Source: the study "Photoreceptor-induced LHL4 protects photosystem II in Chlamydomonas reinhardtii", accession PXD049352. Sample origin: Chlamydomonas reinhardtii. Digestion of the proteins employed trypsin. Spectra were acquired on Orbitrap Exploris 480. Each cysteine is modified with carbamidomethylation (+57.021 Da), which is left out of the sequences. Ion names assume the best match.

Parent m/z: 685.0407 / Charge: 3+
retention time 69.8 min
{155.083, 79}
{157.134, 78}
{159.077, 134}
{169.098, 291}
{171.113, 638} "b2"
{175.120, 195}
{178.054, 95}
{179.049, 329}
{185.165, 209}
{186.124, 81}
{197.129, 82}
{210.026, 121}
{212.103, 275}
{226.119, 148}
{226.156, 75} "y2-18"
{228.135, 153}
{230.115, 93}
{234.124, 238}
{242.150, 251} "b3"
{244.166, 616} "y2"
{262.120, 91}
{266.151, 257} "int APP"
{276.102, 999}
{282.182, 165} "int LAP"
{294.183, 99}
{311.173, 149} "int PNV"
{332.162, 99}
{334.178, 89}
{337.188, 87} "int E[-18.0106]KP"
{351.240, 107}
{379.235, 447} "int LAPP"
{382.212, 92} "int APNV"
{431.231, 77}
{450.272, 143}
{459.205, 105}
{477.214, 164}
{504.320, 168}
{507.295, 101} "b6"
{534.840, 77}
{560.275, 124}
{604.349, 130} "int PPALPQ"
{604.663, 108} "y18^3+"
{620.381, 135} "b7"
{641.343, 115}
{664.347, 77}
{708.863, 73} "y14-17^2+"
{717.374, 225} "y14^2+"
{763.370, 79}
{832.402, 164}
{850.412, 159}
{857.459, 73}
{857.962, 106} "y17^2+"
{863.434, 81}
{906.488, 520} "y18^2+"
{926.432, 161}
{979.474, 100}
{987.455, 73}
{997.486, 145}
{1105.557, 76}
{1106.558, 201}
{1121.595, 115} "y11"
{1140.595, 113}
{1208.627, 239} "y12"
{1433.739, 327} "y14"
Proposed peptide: GLAPPALPQSDAPNVAAE[-18.0106]KPK, probability 0.20 or GLAPPALPQSD[-18.0106]APNVAAEKPK, probability 0.15
Measured neutral mass: 2052.100 Da